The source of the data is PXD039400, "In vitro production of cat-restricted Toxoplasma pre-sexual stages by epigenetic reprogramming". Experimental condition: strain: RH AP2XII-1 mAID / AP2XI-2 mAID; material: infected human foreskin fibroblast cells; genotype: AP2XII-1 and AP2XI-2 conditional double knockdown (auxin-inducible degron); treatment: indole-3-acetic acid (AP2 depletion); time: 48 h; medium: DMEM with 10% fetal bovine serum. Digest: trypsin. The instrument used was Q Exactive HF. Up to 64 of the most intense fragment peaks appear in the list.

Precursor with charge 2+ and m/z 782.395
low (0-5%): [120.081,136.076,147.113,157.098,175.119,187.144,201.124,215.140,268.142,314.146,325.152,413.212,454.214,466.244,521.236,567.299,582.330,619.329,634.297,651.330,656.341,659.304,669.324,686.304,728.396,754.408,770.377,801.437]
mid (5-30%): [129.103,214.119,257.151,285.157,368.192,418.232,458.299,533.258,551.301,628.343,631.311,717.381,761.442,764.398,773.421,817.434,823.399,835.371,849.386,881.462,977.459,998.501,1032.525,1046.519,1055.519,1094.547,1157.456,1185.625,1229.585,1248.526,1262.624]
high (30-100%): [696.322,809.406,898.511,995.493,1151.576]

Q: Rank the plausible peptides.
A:
* GVGAQGVWLYDEAAK | 0.99

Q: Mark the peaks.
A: 147.113 (y1) | 418.232 (y4) | 533.258 (y5) | 696.322 (y6) | 809.406 (y7) | 995.493 (y8) | 1094.547 (y9) | 1151.576 (y10) | 157.098 (b2) | 214.119 (b3) | 285.157 (b4) | 413.212 (b5) | 201.124 (y2-NH3) | 631.311 (y11-H2O++) | 129.103 (a2) | 314.146 (GAQG internal) | 136.076 (imm. Y)

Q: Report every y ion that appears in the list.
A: y1, y4, y5, y6, y7, y8, y9 and y10.

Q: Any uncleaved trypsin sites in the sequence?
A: Count: 0.